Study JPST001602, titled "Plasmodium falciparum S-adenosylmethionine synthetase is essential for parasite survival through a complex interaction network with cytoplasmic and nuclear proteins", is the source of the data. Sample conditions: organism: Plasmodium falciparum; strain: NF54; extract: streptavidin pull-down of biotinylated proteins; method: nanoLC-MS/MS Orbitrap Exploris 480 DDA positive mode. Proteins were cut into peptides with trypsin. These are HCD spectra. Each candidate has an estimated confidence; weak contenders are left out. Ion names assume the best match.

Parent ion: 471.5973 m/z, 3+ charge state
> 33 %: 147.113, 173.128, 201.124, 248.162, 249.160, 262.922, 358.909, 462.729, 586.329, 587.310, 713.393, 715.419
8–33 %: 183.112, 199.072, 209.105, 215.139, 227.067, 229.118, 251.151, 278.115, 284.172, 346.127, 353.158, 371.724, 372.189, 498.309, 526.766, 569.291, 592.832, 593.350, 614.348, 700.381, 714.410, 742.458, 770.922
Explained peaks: 147.113 y1 +K, 248.162 y2 +T, 498.309 y4 +HI, 713.393 y6 +SQ, 587.310 b5, 700.381 b6 +L, 526.766 b9++ +SQH, 569.291 b5-H2O, 346.127 internal-EDT, 353.158 internal-SQH
Putative IDs:
* KLEDTLSQHITK: almost certain, 99%
PTMs: none
Formula: C61H105N17O21
Error: +2.1 ppm
Neutral mass: 1411.770 Da
Order taken from the database: K1-T5, S7-Q8